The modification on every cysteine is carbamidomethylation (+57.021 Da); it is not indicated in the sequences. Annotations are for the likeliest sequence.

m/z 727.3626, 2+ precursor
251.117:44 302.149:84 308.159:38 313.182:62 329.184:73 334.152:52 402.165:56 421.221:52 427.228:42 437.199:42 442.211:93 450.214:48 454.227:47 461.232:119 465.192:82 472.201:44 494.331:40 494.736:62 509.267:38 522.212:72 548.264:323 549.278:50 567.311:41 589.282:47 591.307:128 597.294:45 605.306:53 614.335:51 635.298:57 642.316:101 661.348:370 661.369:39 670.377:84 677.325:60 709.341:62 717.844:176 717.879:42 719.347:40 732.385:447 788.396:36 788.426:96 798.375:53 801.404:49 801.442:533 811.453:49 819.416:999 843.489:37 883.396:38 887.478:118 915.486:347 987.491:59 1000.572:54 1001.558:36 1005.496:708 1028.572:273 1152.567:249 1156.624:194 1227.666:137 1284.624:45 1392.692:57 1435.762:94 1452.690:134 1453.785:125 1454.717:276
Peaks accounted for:
461.232  y(4)+
548.264  y(5)+ +S
661.348  y(6)+ +I
732.385  y(7)+ +A
819.416  y(8)+ +S
1005.496  y(9)+ +W
1152.567  y(10)+ +F
302.149  b(3)+ +GLM
635.298  b(5)+ +FW
329.184  y(3)-H2O+
801.404  y(8)-H2O+
987.491  y(9)-H2O+
494.736  y(9)-NH3++
334.152  int. FW
465.192  int. MFW
Candidates:
1. GLMFWSAISNEAK (confidence 99%)
Molecular formula: C66H100N16O19S; Share of listed intensity explained: 46%; Backbone bonds with an ion: 7 of 12; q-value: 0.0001
Another precursor seems to contribute: LLAGALNPLSSLER [z=2] - y(5)+ 591.307, y(7)+ 801.442, y(8)+ 915.486, y(9)+ 1028.572, y(11)+ 1156.624, y(12)+ 1227.666

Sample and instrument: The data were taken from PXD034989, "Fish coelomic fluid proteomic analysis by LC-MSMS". Proteolysis: trypsin. Mass spectrometer: timsTOF Pro.